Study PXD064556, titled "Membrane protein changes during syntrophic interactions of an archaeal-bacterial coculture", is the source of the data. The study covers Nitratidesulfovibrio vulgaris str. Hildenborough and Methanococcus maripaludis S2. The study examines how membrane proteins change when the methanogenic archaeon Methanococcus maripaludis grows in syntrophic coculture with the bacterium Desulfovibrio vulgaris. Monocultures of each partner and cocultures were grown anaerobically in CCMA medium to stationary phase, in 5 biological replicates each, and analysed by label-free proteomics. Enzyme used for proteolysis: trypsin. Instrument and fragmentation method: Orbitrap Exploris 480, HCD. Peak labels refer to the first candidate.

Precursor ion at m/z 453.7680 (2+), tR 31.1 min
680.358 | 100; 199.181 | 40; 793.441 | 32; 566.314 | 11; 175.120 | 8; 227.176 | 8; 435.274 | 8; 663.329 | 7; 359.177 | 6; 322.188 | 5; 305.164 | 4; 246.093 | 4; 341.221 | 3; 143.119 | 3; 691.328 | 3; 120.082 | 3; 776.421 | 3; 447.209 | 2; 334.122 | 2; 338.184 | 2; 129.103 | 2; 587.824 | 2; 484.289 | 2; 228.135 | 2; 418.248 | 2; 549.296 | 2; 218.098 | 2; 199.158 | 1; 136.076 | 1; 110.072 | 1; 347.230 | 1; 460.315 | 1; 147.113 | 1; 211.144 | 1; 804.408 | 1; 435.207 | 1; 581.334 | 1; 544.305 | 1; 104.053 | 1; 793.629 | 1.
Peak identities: y1 (175.120), y2 (322.188), y3 (435.274), y4 (566.314), y5 (680.358), y6 (793.441), b2 (227.176), b3 (341.221), y2-17 (305.164), y3-17 (418.248), y5-17 (663.329), y6-17 (776.421), a2 (199.181), internal NM-28 (218.098), internal IN (228.135), internal NM (246.093), internal INM (359.177), imm. M (104.053), imm. F (120.082)
Putative IDs:
1. IINMIFR | 99%
Modifications: none | Molecular formula: C42H71N11O9S | Calculated monoisotopic mass: 905.5157 Da | Precursor mass error: +6.3 ppm | Cleavages seen: 6 of 6 | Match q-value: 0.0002 | Order not fixed by the main ion series: none